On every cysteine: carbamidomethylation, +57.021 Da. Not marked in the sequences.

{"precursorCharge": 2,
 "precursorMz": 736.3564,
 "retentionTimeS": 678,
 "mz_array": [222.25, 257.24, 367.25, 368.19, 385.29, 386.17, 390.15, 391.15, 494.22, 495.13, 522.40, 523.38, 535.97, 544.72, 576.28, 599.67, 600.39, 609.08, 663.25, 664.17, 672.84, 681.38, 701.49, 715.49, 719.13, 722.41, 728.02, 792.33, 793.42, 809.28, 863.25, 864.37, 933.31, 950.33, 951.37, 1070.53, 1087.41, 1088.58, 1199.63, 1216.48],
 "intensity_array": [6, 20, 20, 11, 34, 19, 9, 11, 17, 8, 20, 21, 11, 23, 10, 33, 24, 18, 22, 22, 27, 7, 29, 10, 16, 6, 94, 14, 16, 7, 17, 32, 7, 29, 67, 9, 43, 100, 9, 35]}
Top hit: AGKQHSAESWGTGR 99%
Modifications: none
Theoretical neutral mass: 1470.6964 Da
Share of listed intensity explained: 33%
Backbone bonds with an ion: 8 of 13
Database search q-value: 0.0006
Annotation:
257.24: b3
367.25: b4-H2O
385.29: b4
390.15: y4
494.22: a5
522.40: b5
544.72: y10^2
576.28: y5
609.08: b6
663.25: y6
792.33: y7
809.28: b8
863.25: y8
933.31: y9-NH3
950.33: y9
1087.41: y10

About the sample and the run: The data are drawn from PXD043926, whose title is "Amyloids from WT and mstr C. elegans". This sample is of Caenorhabditis elegans origin. The sample: strain: N2; genotype: wild type; material: whole worms; time: young adult; extract: amyloid enrichment (water-recovered, NaCl-precipitated insoluble fraction). Enzyme: trypsin. Setup: Orbitrap Fusion Lumos, HCD. The fragment scans are low resolution (about ±0.5 m/z).